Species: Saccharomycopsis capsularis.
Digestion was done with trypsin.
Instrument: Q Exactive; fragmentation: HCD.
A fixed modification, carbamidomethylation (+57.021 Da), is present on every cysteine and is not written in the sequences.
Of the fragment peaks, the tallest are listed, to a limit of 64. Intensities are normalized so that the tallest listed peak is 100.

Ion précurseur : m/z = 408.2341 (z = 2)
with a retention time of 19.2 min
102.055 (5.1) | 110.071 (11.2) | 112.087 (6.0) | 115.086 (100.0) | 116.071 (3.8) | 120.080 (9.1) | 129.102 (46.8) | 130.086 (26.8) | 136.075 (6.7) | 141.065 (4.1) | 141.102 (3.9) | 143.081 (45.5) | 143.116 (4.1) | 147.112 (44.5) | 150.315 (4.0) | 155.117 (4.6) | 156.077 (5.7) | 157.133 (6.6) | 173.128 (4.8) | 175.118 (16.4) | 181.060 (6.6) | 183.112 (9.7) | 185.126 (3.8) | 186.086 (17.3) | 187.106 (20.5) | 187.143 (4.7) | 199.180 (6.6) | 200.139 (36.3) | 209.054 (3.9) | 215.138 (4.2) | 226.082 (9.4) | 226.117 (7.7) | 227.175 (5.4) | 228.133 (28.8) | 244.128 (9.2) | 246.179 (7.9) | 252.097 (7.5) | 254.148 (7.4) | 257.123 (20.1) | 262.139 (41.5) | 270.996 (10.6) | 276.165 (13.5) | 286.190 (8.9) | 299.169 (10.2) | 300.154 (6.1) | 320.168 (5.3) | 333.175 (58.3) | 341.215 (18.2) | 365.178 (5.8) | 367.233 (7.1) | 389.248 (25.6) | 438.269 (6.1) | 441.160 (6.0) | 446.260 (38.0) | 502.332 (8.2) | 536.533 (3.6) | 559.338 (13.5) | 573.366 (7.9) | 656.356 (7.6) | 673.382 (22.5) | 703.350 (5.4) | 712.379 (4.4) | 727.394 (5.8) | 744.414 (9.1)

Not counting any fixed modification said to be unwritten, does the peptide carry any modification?
No, there is none to report.

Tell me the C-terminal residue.
Residue: lysine (K).

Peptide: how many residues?
A total of 8 residues.

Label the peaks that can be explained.
147.11  y1 +K
262.14  y2 +D
333.18  y3 +A
446.26  y4 +L
559.34  y5 +L
673.38  y6 +N
744.41  y7 +A
143.08  b2 +AA
257.12  b3 +N
129.10  y1-H2O
130.09  y1-NH3
244.13  y2-H2O
656.36  y6-NH3
727.39  y7-NH3
115.09  a2
157.13  internal-LA-CO
185.13  internal-LA
186.09  internal-AN
199.18  internal-LL-CO
200.14  internal-NL-CO
227.18  internal-LL
228.13  internal-NL
299.17  internal-ANL
300.15  internal-LAD
341.22  internal-NLL

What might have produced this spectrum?
AANLLADK (high, 99%)

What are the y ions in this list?
y1, y2, y3, y4, y5, y6 and y7.

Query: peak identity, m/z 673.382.
For m/z 673.382, the assignment is y6: the last 6 residues (NLLADK), charge 1+.

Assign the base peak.
Ion: a2. m/z: 115.086. Corresponds to the first 2 residues (AA), charge 1+, minus CO.